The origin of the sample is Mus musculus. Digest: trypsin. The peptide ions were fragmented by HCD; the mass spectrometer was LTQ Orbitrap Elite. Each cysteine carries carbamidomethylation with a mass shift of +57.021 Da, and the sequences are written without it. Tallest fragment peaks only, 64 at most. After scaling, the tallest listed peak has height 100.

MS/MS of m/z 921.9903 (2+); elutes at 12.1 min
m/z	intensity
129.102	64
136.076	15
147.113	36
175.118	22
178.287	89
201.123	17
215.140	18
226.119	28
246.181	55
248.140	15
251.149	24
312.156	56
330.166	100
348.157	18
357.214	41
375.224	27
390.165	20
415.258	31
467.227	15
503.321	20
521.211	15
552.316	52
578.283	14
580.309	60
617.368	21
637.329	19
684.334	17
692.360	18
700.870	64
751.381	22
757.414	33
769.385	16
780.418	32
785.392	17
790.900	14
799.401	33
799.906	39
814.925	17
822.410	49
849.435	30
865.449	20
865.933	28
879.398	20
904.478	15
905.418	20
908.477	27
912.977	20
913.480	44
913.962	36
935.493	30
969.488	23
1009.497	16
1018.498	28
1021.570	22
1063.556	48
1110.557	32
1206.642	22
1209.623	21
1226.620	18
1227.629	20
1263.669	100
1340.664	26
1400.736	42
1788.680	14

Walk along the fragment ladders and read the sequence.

Precursor (2+) at m/z 921.9903: neutral mass 1841.966 Da.

y series, C-terminal residue first, counted from water plus a proton (19.018):
y1 147.113: +128.095 = K
y2 246.181: +99.068 = V
y3 375.224: +129.043 = E
y4 503.321: +128.097 = K
y5 617.368: +114.047 = N
y6 780.418: +163.050 = Y
y7 908.477: +128.059 = Q
y8 1021.570: +113.093 = L/I
y10 1206.642: +185.072 = possibly A + N, or G + Q
y11 1263.669: +57.027 = G
y12 1400.736: +137.067 = H
From the end of the y ladder to the whole peptide (MH+): 442.24 = an open gap

Beginning at a proton (1.007), read the b ions from the N-terminus:
b2 215.140: +214.133 = possibly L/I + T
b3 330.166: +115.026 = D
b5 580.309: +250.143 = possibly H + L/I
b6 637.329: +57.020 = G
b7 751.381: +114.052 = N
b8 822.410: +71.029 = A
b9 935.493: +113.083 = L/I
b10 1063.556: +128.063 = Q
b11 1226.620: +163.064 = Y
b12 1340.664: +114.044 = N

Given the precursor mass, the b ion at 330.166 and the y ion at 1400.736 break bonds that are 113.08 apart: L/I

Partial sequence: <214.133>DLHGNALQYNKEVK. L is written for L/I.

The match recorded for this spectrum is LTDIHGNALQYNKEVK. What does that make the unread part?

LT weighs 214.132, for the gap of 214.133.
The peptide's calculated mass is 1841.964 Da.

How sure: 0.99
Ions assigned:
- y1-H2O, 129.102
- Imm-Y, 136.076
- y1, 147.113
- b2, 215.140
- y2, 246.181
- int. IH, 251.149
- b3-H2O, 312.156
- b3, 330.166
- y3-H2O, 357.214
- y3, 375.224
- int. TDIH, 467.227
- y4, 503.321
- a5, 552.316
- b5, 580.309
- y5, 617.368
- b6, 637.329
- y12-NH3++, 692.360
- y12++, 700.870
- b7, 751.381
- y13++, 757.414
- y6, 780.418
- b14-NH3++, 790.900
- b14++, 799.401
- b14++ isotope, 799.906
- y14++, 814.925
- b8, 822.410
- y15++, 865.449
- y7, 908.477
- precursor-H2O++, 912.977
- precursor-NH3++, 913.480
- b9, 935.493
- y8, 1021.570
- b10, 1063.556
- y10, 1206.642
- b11, 1226.620
- b11 isotope, 1227.629
- y11, 1263.669
- b12, 1340.664
- y12, 1400.736